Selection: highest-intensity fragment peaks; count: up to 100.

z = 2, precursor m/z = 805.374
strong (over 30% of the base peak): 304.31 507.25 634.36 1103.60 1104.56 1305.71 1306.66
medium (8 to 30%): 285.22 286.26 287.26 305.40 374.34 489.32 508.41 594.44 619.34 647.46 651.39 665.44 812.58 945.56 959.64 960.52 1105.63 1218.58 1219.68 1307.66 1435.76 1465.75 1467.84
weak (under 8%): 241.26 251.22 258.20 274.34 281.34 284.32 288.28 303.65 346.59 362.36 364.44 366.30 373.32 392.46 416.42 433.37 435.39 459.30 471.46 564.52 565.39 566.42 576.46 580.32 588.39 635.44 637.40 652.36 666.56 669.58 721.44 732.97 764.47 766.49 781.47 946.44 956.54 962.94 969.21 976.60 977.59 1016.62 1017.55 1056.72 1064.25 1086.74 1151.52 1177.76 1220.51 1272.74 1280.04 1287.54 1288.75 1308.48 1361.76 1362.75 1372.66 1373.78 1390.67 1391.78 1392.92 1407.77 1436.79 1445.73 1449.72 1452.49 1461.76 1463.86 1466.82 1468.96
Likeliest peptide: (itraq8)-SDSAFFW(diox)EER
Assignment confidence: 0.90
Calculated mass: 1608.7363 Da; Observed mass: 1608.733 Da
Fragment ions: [(507.25, "b2"), (1103.60, "y8"), (1104.56, "y8 M+1"), (634.36, "y4-17"), (304.31, "y2"), (945.56, "y6"), (959.64, "b6"), (1218.58, "y9"), (489.32, "b2-18"), (647.46, "b4-18"), (1219.68, "y9 M+1"), (287.26, "y2-17"), (508.41, "b2 M+1"), (665.44, "b4"), (286.26, "y2-18"), (812.58, "b5"), (594.44, "b3"), (1435.76, "b9"), (651.39, "y4"), (960.52, "b6 M+1"), (946.44, "y6 M+1"), (635.44, "y4-17 M+1"), (433.37, "y3"), (1436.79, "b9 M+1"), (364.44, "a1"), (1016.62, "y7"), (392.46, "b1"), (637.40, "a4"), (1407.77, "a9"), (566.42, "a3"), (781.47, "y5-17"), (652.36, "y4 M+1"), (576.46, "b3-18"), (666.56, "b4 M+1"), (1177.76, "b7"), (1017.55, "y7 M+1")]

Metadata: Sample source (organism): Rattus rattus. Experimental condition: material: INS-1E insulinoma cells; strain: INS-1E. Proteins were proteolysed with trypsin. Fragmentation was carried out by CID, with LTQ Orbitrap Velos as the instrument. Fragment masses are of low resolution, good to about 0.5 m/z.